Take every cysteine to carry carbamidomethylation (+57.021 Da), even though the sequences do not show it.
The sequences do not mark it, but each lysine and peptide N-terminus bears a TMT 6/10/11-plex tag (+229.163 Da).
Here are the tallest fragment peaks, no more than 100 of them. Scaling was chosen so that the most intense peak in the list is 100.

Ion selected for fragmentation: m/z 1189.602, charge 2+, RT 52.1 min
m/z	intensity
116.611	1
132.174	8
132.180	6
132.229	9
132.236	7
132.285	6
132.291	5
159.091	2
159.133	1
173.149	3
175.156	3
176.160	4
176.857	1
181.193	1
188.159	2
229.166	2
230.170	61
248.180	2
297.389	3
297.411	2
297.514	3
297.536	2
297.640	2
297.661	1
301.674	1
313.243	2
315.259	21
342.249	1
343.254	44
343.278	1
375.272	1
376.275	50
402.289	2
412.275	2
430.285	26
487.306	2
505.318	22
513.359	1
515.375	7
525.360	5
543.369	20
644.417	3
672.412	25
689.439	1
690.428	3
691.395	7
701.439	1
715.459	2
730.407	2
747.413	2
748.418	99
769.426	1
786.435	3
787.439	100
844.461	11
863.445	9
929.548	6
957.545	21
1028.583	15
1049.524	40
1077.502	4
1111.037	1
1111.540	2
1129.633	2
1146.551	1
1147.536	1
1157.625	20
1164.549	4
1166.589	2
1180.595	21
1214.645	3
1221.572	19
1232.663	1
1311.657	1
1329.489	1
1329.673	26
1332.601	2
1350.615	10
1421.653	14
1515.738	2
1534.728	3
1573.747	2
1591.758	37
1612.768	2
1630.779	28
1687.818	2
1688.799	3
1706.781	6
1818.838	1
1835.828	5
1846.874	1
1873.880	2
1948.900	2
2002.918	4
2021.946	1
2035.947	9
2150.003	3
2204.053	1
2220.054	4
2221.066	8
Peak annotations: y(1) +K at 376.275, y(2) +E at 505.318, y(3) +W at 691.395, y(4) +G at 748.418, y(5) +D at 863.445, y(6) +W at 1049.524, y(7) +D at 1164.549, y(8) +G at 1221.572, y(9) +E at 1350.615, y(10) +A at 1421.653, y(11) +L at 1534.728, y(12) +G at 1591.758, y(13) +D at 1706.781, y(14) +E at 1835.828, y(15) +I at 1948.900, y(16) +S at 2035.947, b(1) +I at 343.254, b(2) +S at 430.285, b(3) +I at 543.369, b(4) +E at 672.412, b(5) +D at 787.439, b(6) +G at 844.461, b(7) +L at 957.545, b(8) +A at 1028.583, b(9) +E at 1157.625, b(10) +G at 1214.645, b(11) +D at 1329.673, b(12) +W at 1515.738, b(13) +D at 1630.779, b(15) +GW at 1873.880, b(16) +E at 2002.918, y(2)-H2O at 487.306, y(4)-H2O at 730.407, y(9)-H2O at 1332.601, y(12)-H2O at 1573.747, b(2)-H2O at 412.275, b(3)-H2O at 525.360, b(5)-H2O at 769.426, b(11)-H2O at 1311.657, b(13)-H2O at 1612.768, a(1) at 315.259, a(2) at 402.289, a(3) at 515.375, a(4) at 644.417, a(7) at 929.548, a(9) at 1129.633, prec-H2O++ at 1180.595, immonium W at 159.091, intact tag at 230.170
Interpretation: ISIEDGLAEGDWDGWEK
Assignment confidence: very high, 99%
Other possibilities: -
Modifications: only the fixed ones; Molecular formula: C101[13C]8H162N22[15N]2O35; Bond coverage: 16 of 16; From protein: Enolase (eno, A0A6P1ZJP1); Position in protein: 282-298; Order not fixed by the main ion series: none

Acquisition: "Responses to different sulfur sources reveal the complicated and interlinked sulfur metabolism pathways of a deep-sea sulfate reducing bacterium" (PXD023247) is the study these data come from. Material from Oceanidesulfovibrio marinus was analysed. Conditions of this sample: run type: fraction series; strain: CS1; material: cells. Protease for the digest: trypsin. Fragmentation by HCD; spectra measured on Q Exactive Plus.